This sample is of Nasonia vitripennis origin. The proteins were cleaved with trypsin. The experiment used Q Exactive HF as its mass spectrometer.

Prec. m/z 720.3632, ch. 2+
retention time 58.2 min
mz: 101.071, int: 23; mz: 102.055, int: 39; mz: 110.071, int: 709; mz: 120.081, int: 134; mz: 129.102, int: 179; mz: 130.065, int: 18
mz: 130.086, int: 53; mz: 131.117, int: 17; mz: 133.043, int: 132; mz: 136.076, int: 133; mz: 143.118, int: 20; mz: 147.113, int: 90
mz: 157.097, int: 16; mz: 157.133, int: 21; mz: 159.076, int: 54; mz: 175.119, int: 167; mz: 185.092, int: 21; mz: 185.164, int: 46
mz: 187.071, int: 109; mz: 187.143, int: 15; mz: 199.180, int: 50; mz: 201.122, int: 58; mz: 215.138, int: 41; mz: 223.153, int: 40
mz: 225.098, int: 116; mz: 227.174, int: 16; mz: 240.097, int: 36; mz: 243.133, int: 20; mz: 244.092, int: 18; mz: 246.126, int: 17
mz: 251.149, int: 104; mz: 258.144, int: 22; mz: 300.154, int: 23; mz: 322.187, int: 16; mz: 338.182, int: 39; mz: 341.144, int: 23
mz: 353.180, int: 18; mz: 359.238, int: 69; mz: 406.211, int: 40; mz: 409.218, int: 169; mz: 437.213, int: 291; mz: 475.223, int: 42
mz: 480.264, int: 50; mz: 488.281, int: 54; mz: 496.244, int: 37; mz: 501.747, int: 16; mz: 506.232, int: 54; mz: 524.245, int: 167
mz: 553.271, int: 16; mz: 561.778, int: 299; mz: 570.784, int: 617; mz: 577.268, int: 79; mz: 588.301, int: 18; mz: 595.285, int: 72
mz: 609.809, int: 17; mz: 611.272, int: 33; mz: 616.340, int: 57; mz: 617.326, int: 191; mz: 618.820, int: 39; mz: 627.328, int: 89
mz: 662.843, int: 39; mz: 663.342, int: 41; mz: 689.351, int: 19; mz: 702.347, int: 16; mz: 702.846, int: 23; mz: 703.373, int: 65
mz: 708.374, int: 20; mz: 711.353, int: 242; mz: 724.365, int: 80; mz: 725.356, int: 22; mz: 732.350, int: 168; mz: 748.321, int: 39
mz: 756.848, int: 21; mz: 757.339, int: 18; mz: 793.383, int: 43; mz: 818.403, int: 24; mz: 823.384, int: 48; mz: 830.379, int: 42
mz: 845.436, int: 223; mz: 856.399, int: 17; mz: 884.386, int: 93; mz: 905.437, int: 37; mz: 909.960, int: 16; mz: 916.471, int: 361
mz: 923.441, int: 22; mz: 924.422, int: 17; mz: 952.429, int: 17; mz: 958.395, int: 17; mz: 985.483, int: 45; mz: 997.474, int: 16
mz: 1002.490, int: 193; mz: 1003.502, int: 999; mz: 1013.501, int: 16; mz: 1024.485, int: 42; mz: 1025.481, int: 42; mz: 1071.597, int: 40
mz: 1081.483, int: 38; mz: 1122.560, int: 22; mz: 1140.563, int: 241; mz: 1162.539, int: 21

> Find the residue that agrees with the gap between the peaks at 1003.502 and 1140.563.
The gap is 137.061, which matches histidine (H), residue mass 137.059.

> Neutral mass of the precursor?
Result 1438.712 Da; calc: (m/z − 1.00728) × 2.

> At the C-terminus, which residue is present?
Arginine (R)

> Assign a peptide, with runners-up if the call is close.
DALHSALDEELAR (confidence 99%)

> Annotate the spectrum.
1003.502 is y9 | 110.071 is immonium H | 570.784 is y10 2+ | 916.471 is y8 | 561.778 is y10-H2O 2+ | 437.213 is b4 | 711.353 is p-H2O 2+ | 1140.563 is y10 | 845.436 is y7 | 617.326 is y5 | 409.218 is a4 | 732.350 is y6 | 175.119 is y1 | 524.245 is b5 | 225.098 is int(HS) | 187.071 is b2 | 627.328 is y11 2+ | 577.268 is b6-H2O | 595.285 is b6 | 359.238 is y3 | 488.281 is y4 | 159.076 is a2 | 506.232 is b5-H2O | 823.384 is b8 | 985.483 is y9-H2O | 663.342 is y12 2+ isotope | 215.138 is int(EL-CO) | 662.843 is y12 2+ | 102.055 is immonium E | 618.820 is y11-NH3 2+ | 1081.483 is b10 | 300.154 is b3 | 1122.560 is y10-H2O | 243.133 is int(EL) | 708.374 is b7 | 952.429 is b9 | 322.187 is int(ALH)
Probable second peptide in the scan: LHSTDGIC[Carbamidomethyl]LC[Carbamidomethyl]PSDSPIC[Carbamidomethyl]VK (3+, m/z 720.33): 147.113 is y1 | 251.149 is b2 | 338.182 is b3 | 406.211 is y3 | 611.272 is b6 | 724.365 is b7 | 818.403 is y7 | 884.386 is b8 | 905.437 is y8 | 997.474 is b9 | 1002.490 is y9